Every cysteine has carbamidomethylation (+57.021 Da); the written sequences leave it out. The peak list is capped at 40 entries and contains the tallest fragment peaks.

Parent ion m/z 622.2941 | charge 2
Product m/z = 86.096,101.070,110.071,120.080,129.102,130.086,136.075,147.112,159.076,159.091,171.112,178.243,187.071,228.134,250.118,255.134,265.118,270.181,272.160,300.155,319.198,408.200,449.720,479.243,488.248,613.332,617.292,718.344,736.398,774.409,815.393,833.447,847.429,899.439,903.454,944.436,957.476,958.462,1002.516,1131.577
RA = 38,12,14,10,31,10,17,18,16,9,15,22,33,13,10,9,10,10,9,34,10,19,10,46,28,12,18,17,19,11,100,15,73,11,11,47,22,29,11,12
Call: not identified

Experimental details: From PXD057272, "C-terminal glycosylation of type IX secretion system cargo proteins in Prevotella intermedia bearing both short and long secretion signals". Sample from Prevotella intermedia ATCC 25611 = DSM 20706. Recorded for this sample: strain: ATCC 25611; medium: brain-heart infusion and tryptic soy broth with hemin, vitamin K and cysteine; time: 24 h growth. Digestion: trypsin. Acquired on Orbitrap Fusion Lumos with HCD.